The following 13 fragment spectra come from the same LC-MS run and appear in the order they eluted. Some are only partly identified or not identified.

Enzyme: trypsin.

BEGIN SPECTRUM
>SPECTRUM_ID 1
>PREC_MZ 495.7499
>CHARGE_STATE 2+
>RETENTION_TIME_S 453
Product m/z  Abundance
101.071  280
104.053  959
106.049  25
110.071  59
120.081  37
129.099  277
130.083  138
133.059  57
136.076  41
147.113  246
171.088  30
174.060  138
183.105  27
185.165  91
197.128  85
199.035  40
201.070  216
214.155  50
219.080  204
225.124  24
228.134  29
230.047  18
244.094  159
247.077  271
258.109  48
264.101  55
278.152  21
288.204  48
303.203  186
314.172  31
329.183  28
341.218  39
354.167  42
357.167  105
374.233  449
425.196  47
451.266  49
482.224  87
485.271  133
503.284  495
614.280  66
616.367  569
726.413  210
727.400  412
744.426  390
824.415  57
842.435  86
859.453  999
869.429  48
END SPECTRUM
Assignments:
immonium Q 101.071
immonium M 104.053
y(1) 147.113
a(2) 219.080
internal-AGV 228.134
internal-DQ 244.094
b(2) 247.077
internal-EAG 258.109
y(3) 303.203
internal-IEA 314.172
y(5)-H2O 485.271
y(5) 503.284
y(6) 616.367
y(7)-H2O 726.413
y(7)-NH3 727.400
y(7) 744.426
y(8) 859.453
Match: MDQIEAGVK
Certainty: very high
Modified residues: none; Order taken from the database: E5-A6, G7-V8

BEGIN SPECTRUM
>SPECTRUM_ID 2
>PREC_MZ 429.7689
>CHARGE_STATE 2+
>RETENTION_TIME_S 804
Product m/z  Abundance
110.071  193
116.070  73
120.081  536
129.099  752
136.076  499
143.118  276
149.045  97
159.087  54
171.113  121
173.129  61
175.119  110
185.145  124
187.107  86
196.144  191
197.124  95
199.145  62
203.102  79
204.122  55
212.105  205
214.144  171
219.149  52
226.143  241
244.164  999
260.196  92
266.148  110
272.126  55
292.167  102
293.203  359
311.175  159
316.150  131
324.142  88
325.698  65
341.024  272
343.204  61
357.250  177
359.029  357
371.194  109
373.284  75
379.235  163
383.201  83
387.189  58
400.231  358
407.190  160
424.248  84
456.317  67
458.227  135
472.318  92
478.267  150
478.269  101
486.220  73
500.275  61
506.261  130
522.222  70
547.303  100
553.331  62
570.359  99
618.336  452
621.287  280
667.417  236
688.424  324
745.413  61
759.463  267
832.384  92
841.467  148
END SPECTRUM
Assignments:
a(2) 143.118
b(2) 171.113
y(2) 260.196
y(3) 373.284
b(4) 387.189
y(6) 688.424
y(7) 759.463
Match: VASEVLIK
Certainty: moderate

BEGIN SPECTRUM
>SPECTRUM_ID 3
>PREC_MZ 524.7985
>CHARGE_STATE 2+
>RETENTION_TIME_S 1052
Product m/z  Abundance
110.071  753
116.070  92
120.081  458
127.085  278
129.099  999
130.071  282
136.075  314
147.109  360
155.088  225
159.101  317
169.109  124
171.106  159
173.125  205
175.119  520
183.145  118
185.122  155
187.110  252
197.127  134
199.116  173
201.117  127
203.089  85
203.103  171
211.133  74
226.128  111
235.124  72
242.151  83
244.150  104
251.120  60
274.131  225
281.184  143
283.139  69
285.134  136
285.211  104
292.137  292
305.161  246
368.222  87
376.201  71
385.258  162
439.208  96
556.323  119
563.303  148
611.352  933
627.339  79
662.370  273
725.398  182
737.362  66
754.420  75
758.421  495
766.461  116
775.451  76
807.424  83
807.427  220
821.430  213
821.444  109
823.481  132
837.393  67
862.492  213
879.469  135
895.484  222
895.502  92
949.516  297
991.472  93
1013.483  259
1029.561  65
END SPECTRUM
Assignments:
b(2) 187.110
y(5) 563.303
y(6) 662.370
y(7)-NH3 758.421
y(7) 775.451
y(8) 862.492
y(9) 949.516
Match: VSSLVDVTTK
Certainty: high
Modified residues: none; Order taken from the database: D6-K10

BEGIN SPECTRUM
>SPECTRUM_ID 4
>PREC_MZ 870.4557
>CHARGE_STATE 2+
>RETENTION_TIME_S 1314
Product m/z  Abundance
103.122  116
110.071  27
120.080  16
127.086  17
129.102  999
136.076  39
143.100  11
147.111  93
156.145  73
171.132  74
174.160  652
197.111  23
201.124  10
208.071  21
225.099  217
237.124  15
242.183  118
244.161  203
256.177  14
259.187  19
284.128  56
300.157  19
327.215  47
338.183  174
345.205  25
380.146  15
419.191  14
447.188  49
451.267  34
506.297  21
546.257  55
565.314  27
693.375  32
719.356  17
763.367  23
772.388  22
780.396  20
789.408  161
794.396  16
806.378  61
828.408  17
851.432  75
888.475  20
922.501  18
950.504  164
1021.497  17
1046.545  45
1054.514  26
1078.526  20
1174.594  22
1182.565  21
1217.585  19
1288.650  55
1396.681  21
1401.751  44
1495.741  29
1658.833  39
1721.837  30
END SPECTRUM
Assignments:
immonium H 110.071
y(1)-H2O 129.102
immonium Y 136.076
y(1) 147.111
b(2) 225.099
y(2) 244.161
b(3) 338.183
internal-PADY 447.188
b(4) 451.267
y(4) 506.297
internal-PADYV 546.257
b(5) 565.314
b(6) 693.375
b(7)-NH3 763.367
y(7)-NH3 772.388
b(7) 780.396
y(7) 789.408
b(8) 851.432
y(8) 888.475
a(9) 922.501
b(9) 950.504
y(10) 1046.545
y(11) 1174.594
y(12) 1288.650
b(13) 1396.681
y(13) 1401.751
b(14) 1495.741
Match: SHIINQSAVPADYVPK picked at isotope +1
Certainty: high
Modified residues: none; Order taken from the database: S1-H2, P10-D12

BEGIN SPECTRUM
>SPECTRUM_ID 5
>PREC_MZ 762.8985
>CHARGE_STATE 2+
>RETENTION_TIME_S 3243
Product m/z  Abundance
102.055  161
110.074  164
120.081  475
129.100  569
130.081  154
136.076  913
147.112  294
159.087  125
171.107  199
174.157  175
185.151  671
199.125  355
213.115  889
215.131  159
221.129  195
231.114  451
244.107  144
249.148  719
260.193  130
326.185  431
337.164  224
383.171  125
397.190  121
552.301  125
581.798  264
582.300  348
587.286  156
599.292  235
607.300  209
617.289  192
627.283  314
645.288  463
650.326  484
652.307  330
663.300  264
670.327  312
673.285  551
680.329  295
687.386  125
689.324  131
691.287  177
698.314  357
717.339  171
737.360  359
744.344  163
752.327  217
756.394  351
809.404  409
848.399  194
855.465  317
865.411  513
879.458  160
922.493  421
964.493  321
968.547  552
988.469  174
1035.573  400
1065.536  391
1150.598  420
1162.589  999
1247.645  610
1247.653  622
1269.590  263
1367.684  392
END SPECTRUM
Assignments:
immonium E 102.055
immonium Y 136.076
y(1) 147.112
y(2) 260.193
y(4) 552.301
y(6) 809.404
y(7) 922.493
y(8) 1035.573
y(9) 1150.598
y(10) 1247.653
Match: LYPDLLEQYEIK picked at isotope +1
Certainty: high
Modified residues: none; Order taken from the database: L1-Y2, E7-Q8, Y9-E10

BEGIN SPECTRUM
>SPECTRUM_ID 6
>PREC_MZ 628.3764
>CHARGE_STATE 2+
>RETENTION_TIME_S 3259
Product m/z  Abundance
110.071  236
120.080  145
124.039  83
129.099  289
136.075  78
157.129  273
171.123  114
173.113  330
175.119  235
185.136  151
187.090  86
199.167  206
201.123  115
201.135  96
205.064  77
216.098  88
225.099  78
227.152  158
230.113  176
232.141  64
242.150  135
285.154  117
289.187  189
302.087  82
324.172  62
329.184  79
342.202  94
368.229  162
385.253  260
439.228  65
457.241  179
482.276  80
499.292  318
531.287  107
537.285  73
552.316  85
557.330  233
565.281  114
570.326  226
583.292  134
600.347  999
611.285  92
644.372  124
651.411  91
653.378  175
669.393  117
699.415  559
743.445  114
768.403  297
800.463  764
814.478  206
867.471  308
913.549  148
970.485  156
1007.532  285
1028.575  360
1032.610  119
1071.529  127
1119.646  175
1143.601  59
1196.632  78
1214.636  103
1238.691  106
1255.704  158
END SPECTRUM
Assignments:
y(1) 175.119
b(3) 342.202
y(4)-NH3 457.241
y(5) 531.287
y(6) 644.372
y(7) 743.445
y(8) 814.478
y(9) 913.549
y(10) 1028.575
Match: LIDVAVLGIGER picked at isotope +1
Certainty: high
Modified residues: none; Order taken from the database: G8-E11

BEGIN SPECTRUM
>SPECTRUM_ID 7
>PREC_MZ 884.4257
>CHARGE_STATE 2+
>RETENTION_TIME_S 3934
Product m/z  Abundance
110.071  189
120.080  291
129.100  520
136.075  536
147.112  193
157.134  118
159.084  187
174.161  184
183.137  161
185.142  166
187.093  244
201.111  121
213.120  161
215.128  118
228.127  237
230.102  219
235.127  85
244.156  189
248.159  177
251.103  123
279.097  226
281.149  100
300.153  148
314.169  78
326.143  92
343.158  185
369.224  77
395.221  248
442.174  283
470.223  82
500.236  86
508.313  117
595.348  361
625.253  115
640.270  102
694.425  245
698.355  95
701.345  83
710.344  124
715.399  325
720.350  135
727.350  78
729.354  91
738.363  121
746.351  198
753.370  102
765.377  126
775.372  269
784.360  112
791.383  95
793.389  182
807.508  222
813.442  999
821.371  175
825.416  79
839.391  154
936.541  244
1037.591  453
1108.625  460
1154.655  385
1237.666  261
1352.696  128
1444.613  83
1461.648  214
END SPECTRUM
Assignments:
immonium F 120.080
y(1) 147.112
y(2) 248.159
y(3) 395.221
y(4) 508.313
y(5) 595.348
y(6) 694.425
y(7) 807.508
y(15)-H2O++ 839.391
y(8) 936.541
y(9) 1037.591
y(10) 1108.625
y(11) 1237.666
y(12) 1352.696
Match: ADNNDEATEIVSLFTK picked at isotope +1
Certainty: high
Modified residues: none; Order taken from the database: A1-N4

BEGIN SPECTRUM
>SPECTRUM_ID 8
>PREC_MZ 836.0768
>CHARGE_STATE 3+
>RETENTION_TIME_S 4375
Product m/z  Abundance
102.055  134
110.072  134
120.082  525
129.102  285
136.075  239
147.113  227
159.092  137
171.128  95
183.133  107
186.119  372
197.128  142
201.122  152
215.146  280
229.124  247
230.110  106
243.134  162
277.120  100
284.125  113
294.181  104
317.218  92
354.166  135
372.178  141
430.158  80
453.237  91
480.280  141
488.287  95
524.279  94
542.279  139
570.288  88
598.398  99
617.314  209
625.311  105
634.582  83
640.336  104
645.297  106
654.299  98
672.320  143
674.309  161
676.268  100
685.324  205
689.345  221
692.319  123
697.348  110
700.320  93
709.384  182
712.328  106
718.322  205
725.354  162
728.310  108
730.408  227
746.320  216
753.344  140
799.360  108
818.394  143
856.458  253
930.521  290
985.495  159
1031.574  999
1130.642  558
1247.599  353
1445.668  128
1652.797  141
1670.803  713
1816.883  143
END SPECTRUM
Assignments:
a(1) 102.055
immonium F 120.082
y(1)-H2O 129.102
immonium Y 136.075
y(1) 147.113
b(2) 243.134
y(3) 317.218
b(3)-H2O 354.166
b(3) 372.178
b(4)-H2O 453.237
y(4) 480.280
b(5)-H2O 524.279
b(5) 542.279
internal-PSASNI 570.288
y(11)-NH3++ 672.320
b(6) 689.345
y(6) 709.384
y(7) 856.458
y(8) 985.495
y(10) 1247.599
y(16) 1816.883
Match: EIEVAFPSASNIDFEFTQYAVK picked at isotope +1
Certainty: very high
Modified residues: none; Order taken from the database: E1-I2, V4-A5, P7-I12, D13-F14, T17-Q18, A20-V21

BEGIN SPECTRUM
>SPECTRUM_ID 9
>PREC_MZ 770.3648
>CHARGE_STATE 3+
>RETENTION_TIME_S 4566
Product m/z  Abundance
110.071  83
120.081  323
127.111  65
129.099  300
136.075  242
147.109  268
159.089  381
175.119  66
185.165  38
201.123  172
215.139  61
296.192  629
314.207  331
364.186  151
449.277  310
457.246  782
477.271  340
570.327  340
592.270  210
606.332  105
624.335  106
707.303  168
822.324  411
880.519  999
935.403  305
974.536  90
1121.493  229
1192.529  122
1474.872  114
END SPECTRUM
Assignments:
immonium F 120.081
immonium W 159.089
y(1) 175.119
y(6) 592.270
y(7) 707.303
y(8) 822.324
y(9) 935.403
y(10) 1121.493
y(11) 1192.529
Match: ESPIEGGLFSVAWLDDGEGSSR picked at isotope +1
Certainty: high
Modified residues: none; Order taken from the database: E1-V11, G17-S21

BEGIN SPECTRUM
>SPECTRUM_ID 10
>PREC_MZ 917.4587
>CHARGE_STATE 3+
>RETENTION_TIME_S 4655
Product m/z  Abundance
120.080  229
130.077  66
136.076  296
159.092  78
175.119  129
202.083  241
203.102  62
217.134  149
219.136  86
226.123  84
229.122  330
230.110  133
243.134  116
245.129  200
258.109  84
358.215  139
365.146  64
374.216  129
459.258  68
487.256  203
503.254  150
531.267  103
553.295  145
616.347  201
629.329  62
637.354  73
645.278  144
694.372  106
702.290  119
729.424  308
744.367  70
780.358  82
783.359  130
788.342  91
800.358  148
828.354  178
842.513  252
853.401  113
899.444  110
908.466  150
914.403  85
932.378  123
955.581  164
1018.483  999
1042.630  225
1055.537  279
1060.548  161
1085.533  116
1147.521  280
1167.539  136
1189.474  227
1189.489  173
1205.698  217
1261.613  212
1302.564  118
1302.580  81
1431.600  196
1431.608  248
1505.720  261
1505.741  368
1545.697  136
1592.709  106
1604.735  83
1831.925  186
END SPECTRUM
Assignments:
immonium F 120.080
immonium Y 136.076
y(1) 175.119
y(3) 374.216
y(4) 503.254
y(5) 616.347
b(6) 702.290
y(6) 729.424
y(7) 842.513
b(8) 932.378
y(8) 955.581
y(9) 1042.630
b(10) 1189.474
y(10) 1205.698
b(11) 1302.564
b(12) 1431.600
Match: HFSSDQTEQELELYSLLIIEQAR picked at isotope +1
Certainty: very high
Modified residues: none; Order taken from the database: H1-Q6, T7-E8, Q9-E10, Q21-A22

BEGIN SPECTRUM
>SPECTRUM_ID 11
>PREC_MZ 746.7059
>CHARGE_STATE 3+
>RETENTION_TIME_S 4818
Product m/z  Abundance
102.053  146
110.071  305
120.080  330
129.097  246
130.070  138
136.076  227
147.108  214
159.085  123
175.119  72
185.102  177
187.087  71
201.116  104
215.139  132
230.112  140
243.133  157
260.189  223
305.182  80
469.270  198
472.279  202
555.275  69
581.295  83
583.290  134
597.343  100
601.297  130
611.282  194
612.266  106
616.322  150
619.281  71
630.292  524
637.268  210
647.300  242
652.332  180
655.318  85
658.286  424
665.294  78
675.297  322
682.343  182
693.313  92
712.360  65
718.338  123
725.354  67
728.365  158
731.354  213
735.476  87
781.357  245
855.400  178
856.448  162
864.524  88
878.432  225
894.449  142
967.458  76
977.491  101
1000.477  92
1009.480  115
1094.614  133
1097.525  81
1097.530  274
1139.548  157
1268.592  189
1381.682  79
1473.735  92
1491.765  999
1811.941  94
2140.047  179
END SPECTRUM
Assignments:
immonium E 102.053
immonium F 120.080
y(3) 305.182
y(5) 581.295
b(5) 630.292
y(6) 652.332
b(6)-H2O 725.354
y(7) 781.357
b(7) 856.448
y(8) 894.449
y(9) 1009.480
Match: QMIQEIIIEEDLEAFEASK picked at isotope +2
Certainty: high
Modified residues: none; Order taken from the database: Q1-E5, I8-E10, F15-E16, A17-K19

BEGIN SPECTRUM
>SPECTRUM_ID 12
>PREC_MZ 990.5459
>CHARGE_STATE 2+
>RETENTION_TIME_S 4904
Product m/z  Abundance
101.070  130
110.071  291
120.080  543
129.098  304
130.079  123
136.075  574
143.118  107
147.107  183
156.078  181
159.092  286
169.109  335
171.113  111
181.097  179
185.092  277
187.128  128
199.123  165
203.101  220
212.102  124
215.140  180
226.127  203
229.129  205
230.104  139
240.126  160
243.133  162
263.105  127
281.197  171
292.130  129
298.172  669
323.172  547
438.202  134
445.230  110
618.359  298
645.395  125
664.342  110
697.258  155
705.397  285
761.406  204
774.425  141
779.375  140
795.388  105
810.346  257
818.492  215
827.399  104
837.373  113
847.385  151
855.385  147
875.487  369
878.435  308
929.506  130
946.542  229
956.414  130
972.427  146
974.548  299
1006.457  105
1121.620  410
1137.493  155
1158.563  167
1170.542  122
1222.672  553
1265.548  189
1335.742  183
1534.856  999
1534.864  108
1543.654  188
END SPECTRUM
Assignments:
immonium F 120.080
b(2)-H2O 185.092
b(2) 203.101
b(3)-H2O 298.172
b(4) 445.230
y(6) 645.395
y(7) 774.425
y(8) 875.487
y(9) 974.548
y(10) 1121.620
y(11) 1222.672
y(12) 1335.742
Match: TTLEPTLTFVTESLNAIK picked at isotope +2
Certainty: very high
Modified residues: none; Order taken from the database: L3-E4, P5-T6, S13-K18

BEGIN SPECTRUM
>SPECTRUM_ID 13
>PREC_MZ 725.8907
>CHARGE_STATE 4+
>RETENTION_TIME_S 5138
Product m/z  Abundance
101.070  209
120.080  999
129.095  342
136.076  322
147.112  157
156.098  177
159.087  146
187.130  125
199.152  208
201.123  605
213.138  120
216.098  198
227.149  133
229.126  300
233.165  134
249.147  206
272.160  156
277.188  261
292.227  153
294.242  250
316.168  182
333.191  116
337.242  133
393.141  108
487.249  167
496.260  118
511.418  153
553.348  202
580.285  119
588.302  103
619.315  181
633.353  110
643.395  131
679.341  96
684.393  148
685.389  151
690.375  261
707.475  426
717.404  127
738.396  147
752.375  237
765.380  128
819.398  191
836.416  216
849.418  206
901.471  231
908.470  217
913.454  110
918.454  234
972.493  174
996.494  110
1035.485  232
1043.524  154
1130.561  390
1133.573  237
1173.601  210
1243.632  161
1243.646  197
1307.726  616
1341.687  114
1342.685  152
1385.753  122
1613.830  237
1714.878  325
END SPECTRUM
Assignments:
immonium Q 101.070
immonium Y 136.076
a(2) 201.123
internal-ITG 272.160
y(5)-H2O 633.353
b(6) 684.393
y(6) 738.396
y(8) 972.493
y(9) 1043.524
y(10) 1130.561
y(11) 1243.646
y(15) 1613.830
y(16) 1714.878
Match: DIITQIISSTITGDVVLSAAYSHELPR picked at isotope +1
Certainty: high
Modified residues: none; Order taken from the database: D1-I6, I7-I11, G13-V16, A20-Y21, S22-R27